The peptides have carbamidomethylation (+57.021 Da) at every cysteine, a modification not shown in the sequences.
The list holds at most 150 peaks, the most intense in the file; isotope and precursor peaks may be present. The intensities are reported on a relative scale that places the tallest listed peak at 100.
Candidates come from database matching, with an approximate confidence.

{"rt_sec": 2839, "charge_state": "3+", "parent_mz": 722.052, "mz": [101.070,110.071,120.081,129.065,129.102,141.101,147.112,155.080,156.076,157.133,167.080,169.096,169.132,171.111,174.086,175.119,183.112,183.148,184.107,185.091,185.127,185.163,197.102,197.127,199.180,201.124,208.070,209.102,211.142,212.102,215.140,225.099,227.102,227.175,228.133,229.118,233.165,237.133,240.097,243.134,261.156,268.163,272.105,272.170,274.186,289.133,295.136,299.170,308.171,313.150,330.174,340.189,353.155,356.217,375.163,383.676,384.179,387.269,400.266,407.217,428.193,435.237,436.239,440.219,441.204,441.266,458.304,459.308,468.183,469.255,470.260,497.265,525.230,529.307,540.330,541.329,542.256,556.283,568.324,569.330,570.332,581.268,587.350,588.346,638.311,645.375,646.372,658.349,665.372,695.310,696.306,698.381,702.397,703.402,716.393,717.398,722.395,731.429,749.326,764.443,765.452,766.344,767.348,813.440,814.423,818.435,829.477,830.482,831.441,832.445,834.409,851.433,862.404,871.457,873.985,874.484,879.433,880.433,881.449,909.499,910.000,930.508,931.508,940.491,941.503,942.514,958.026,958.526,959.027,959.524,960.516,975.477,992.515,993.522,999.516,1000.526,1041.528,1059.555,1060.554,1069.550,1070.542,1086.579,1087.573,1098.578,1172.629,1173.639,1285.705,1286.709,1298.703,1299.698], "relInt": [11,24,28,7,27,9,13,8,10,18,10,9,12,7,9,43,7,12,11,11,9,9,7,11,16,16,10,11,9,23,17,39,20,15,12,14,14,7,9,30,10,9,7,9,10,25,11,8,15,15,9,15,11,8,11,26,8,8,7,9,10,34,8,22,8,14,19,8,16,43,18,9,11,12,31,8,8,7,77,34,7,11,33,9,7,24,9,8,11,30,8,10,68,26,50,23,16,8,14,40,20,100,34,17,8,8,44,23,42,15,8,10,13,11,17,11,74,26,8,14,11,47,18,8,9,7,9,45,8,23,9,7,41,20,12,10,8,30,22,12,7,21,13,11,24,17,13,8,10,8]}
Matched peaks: imm Q (101.07), imm H (110.07), y1-H2O (129.10), y1 (147.11), a2 (197.10), b2 (225.10), internal GPL (268.16), internal LNA (299.17), b3 (353.16), internal LLE (356.22), b7-NH3^2+ (375.16), b7^2+ (383.68), b7^2+ iso1 (384.18), y7-H2O^2+ (407.22), internal GPLC (428.19), y3 (435.24), y3 iso1 (436.24), b8^2+ (440.22), b4 (468.18), b5 (581.27), y5 (645.38), y5 iso1 (646.37), b12-H2O^2+ (658.35), b6 (695.31), y6 (702.40), y6 iso1 (703.40), b7-NH3 (749.33), b7 (766.34), b7 iso1 (767.35), y7 (831.44), y7 iso1 (832.45), a8 (851.43), b8-NH3 (862.40), b8 (879.43), b8 iso1 (880.43), y8 (930.51), y8 iso1 (931.51), b9-NH3 (975.48), b9 (992.52), b9 iso1 (993.52), y9-H2O (1041.53), y9 (1059.56), y9 iso1 (1060.55), y10 (1172.63), y10 iso1 (1173.64), y11 (1285.71), y11 iso1 (1286.71)
Peptide matches:
1. SHQDLNALLLEVEGPLCKK [0.99]
Modified residues: only the fixed ones | Explained intensity: 41% | Precursor neutral mass: 2163.134 Da | Order taken from the database: S1-H2, P15-L16, C17-K18

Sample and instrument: The sample: run type: standard. These are HCD spectra. Material: synthetic peptides.